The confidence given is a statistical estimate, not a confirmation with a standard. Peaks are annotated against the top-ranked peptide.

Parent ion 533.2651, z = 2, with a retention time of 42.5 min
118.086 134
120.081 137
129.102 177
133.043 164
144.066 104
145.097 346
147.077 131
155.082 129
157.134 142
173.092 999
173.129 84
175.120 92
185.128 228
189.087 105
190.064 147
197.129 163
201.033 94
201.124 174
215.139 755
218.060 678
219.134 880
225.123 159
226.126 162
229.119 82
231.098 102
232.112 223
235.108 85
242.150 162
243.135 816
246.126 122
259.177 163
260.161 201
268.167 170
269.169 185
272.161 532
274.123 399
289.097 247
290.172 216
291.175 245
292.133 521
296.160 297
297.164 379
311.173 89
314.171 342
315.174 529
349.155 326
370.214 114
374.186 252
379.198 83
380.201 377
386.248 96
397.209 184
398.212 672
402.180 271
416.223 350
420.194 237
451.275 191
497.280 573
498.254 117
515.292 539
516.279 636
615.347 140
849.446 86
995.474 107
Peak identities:
mz,ion
516.279,y(5)
615.347,y(6)
849.446,y(8)
129.102,y(1)-18
416.223,y(8)-18^2
189.087,a(2)
120.081,imm. F
Candidate sequences: {"DTSFVPNTGK": 0.70, "anything else": 0.30}
Observed mass: 1064.516 Da

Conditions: The sample material stems from Danio rerio. The sample: material: gut; genotype: wild type. The protein sample was treated with trypsin for digestion. Run on Orbitrap Exploris 480, fragmented with HCD.